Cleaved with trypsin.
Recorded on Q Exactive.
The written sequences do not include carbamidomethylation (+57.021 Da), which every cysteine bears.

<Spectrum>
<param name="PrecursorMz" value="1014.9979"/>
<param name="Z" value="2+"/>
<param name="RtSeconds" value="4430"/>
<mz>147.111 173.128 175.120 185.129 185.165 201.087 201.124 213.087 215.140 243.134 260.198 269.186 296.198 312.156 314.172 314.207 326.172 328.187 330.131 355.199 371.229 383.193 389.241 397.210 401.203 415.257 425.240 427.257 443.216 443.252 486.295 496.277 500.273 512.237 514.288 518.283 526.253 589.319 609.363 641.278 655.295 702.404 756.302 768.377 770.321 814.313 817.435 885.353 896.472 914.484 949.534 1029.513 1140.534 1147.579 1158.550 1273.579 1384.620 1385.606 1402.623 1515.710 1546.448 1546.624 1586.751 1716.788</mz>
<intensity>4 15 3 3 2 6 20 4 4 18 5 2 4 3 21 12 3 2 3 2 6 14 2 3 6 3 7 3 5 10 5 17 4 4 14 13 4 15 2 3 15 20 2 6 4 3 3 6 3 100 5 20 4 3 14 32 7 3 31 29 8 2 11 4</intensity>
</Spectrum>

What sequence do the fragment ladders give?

The precursor appears at m/z 1014.9979 with charge 2+; its neutral mass is 2027.981 Da.

We read the y series from the C-terminus, starting from water plus a proton (19.018):
y1 147.111: +128.093 = K
y2 260.198: +113.087 = L/I
y3 389.241: +129.043 = E
y4 518.283: +129.042 = E
y5 589.319: +71.036 = A
y6 702.404: +113.085 = L/I
y7 817.435: +115.031 = D
y8 914.484: +97.049 = P
y9 1029.513: +115.029 = D
y10 1158.550: +129.037 = E
y11 1273.579: +115.029 = D
y12 1402.623: +129.044 = E
y13 1515.710: +113.087 = L/I
y14 1586.751: +71.041 = A
Between the last y ion and the whole peptide (MH+): 442.24 = a gap, left open

b series from the N-terminal end, starting value H+ (1.007):
b2 201.124: +200.117 = perhaps L/I + S, or T + V (order unknown)
b3 314.207: +113.083 = L/I
b4 443.252: +129.045 = E
b5 514.288: +71.036 = A

Result: {200.117}LEALEDEDPDLAEELK, incomplete where a mass is shown. Each L may be isoleucine.

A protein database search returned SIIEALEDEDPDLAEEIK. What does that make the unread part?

Gap 200.117 -> SI (200.116)
Its calculated mass is 2027.979 Da, and the precursor gives 2027.981.

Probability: 0.99
Assigned peaks: y1+ = 147.11, a2+ = 173.13, int AL = 185.13, int EA = 201.09, b2+ = 201.12, int DP = 213.09, int IE-CO = 215.14, int IE = 243.13, y2+ = 260.20, b3-H2O+ = 296.20, int IEA = 314.17, b3+ = 314.21, int PDL = 326.17, int AEE = 330.13, y3-H2O+ = 371.23, y3+ = 389.24, int PDLA = 397.21, a4+ = 415.26, b4-H2O+ = 425.24, int IIEA = 427.26, int EALE = 443.22, b4+ = 443.25, a5+ = 486.30, b5-H2O+ = 496.28, y4-H2O+ = 500.27, b5+ = 514.29, y4+ = 518.28, int PDLAE = 526.25, y5+ = 589.32, b6-H2O+ = 609.36, int PDLAEE = 655.30, y6+ = 702.40, y7+ = 817.44, y8-H2O+ = 896.47, y8+ = 914.48, y9+ = 1029.51, y10-H2O+ = 1140.53, y10+ = 1158.55, y11+ = 1273.58, y12-H2O+ = 1384.62, y12-NH3+ = 1385.61, y12+ = 1402.62, y13+ = 1515.71, y14+ = 1586.75